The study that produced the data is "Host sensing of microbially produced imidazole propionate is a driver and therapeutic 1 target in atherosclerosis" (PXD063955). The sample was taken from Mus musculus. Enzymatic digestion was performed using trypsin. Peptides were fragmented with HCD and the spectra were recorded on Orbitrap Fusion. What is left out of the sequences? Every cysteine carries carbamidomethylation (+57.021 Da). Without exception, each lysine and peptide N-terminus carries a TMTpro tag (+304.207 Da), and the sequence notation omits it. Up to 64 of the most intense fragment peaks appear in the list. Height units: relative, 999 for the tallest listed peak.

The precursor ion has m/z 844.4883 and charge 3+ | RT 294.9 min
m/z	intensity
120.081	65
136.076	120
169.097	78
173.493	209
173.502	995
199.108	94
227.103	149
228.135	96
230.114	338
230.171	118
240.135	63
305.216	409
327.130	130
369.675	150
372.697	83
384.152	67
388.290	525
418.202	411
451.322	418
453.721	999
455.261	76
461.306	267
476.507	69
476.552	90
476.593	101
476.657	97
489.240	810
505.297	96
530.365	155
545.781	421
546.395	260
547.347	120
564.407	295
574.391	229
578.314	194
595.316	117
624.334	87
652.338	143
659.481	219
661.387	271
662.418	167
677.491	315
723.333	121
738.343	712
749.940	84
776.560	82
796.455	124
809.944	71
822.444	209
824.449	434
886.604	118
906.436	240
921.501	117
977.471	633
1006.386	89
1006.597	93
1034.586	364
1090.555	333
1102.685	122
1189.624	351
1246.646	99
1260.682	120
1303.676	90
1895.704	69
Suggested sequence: SGECPAALVGGINLLLKPN
Chance of being right: 0.99
Not ruled out: none found
Mods: only the fixed ones
Chemical formula: C100[13C]14H193N25[15N]4O32S
Calculated monoisotopic mass: 2530.4438 Da
Precursor error: -0.3 ppm
Share of listed intensity explained: 27%
Cleavages seen: 10 of 18
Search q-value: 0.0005
Protein match: Fatty acid synthase (Fasn, P19096)
Peptide ends: one end was not made by the enzyme
Peak labels: 230.114 is y2 | 662.418 is y3 | 578.314 is b3 | 738.343 is b4 | 906.436 is b6 | 977.471 is b7 | 1090.555 is b8 | 1189.624 is b9 | 1246.646 is b10 | 1303.676 is b11 | 228.135 is internal GGI | 240.135 is internal PAA | 659.481 is internal LLK | 305.216 is cleaved tag